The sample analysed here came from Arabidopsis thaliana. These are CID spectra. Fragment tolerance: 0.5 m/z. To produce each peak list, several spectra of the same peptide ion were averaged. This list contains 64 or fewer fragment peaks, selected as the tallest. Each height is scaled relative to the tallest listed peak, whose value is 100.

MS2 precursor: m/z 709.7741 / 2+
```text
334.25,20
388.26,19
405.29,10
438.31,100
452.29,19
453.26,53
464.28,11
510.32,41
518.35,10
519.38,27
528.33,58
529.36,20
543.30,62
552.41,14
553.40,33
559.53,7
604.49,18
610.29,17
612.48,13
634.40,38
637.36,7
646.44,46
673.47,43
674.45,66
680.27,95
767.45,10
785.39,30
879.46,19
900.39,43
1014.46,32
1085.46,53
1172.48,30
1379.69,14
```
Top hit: M(ox)SAM(ox)SSASDNASDL (confident)
Modified residues: oxidation on M1 and oxidation on M4; Theoretical neutral mass: 1417.5337 Da; Share of listed intensity explained: 46%; Bond coverage: 7 of 13; Order not shown by the fragments: M1-M4, S6-S8, D13-L14
What each peak is: 334.25 y3, 388.26 y4-NH3, 405.29 y4, 453.26 b4, 519.38 y5, 610.29 b6-NH3, 634.40 y6, 680.27 b7-H2O, 767.45 b8-H2O, 785.39 b8, 879.46 y9, 900.39 b9, 1014.46 b10, 1085.46 b11, 1172.48 b12